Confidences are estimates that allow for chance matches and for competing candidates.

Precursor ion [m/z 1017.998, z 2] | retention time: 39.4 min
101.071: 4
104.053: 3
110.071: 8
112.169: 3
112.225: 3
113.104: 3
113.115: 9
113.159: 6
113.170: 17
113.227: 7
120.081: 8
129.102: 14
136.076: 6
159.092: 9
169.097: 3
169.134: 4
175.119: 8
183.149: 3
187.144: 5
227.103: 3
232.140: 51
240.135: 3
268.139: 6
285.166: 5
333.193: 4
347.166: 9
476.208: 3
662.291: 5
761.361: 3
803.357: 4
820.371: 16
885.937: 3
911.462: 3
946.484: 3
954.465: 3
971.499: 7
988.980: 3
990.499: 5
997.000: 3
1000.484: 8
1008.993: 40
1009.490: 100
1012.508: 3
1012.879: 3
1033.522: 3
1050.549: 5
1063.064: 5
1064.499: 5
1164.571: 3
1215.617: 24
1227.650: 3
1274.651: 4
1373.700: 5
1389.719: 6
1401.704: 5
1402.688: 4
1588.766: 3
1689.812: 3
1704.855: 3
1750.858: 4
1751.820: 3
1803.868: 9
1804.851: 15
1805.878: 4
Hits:
- QRYWGEPFPIVWEDGR (confidence 99%)
Modified residues: none
Chemical formula: C96H131N25O25
Intensity explained: 64%
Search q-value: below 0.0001
Source protein: Leucine--tRNA ligase (leuS, B2UM29)
Location: 458-473
Taxon: Akkermansia muciniphila
Precursor neutral mass: 2033.981 Da
Order not shown by the fragments: Q1-R2, Y3-W4, G5-E6, P7-F8, P9-I10
What each peak is: 101.071 = a1, 120.081 = immonium F, 136.076 = immonium Y, 159.092 = immonium W, 175.119 = y1, 227.103 = int(EP), 232.140 = y2, 268.139 = b2-17, 285.166 = b2, 347.166 = y3, 476.208 = y4, 662.291 = y5, 761.361 = y6, 803.357 = b6-17, 820.371 = b6, 954.465 = y8-17, 971.499 = y8, 1008.993 = parent-18^2, 1009.490 = parent-17^2, 1064.499 = b8, 1215.617 = y10, 1274.651 = b10, 1373.700 = b11, 1401.704 = y12, 1803.868 = b14

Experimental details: The sample comes from Akkermansia muciniphila ATCC BAA-835. Experimental condition: strain: MucT (ATCC BAA-835); material: cells; medium: basal medium; treatment: vehicle control; time: 21 h. Peptides were generated by digestion with trypsin. Instrument and fragmentation method: Orbitrap Exploris 480, HCD.